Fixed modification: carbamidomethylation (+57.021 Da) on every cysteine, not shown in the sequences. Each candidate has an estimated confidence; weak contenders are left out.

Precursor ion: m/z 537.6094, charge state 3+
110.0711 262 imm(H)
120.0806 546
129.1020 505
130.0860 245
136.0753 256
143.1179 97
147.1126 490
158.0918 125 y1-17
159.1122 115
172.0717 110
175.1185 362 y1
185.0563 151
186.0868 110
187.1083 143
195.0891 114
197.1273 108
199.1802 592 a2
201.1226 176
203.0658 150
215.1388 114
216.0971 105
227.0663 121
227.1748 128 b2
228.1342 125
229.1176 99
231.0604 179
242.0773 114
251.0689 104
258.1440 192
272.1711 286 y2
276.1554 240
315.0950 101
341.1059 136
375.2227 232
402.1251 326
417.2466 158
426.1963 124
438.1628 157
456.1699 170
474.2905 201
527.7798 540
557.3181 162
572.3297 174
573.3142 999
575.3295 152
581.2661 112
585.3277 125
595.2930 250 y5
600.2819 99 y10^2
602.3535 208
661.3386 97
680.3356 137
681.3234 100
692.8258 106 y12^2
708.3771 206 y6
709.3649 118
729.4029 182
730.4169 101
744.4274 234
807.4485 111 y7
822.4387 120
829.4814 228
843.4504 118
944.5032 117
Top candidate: LINANMM(+15.99)VLGHEPR, 0.50 or LINANM(+15.99)MVLGHEPR, 0.45
The peaks do not settle the modification site.

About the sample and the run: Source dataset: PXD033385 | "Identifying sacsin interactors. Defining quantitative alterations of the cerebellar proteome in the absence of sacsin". Species listed for the study: Homo sapiens and Mus musculus. Experimental condition: strain: C57BL/6; material: cerebellum; genotype: Sacs knockout; extract: whole tissue lysate (8 M urea); method: Orbitrap Exploris 480. The digest was prepared with trypsin. Fragmentation = HCD.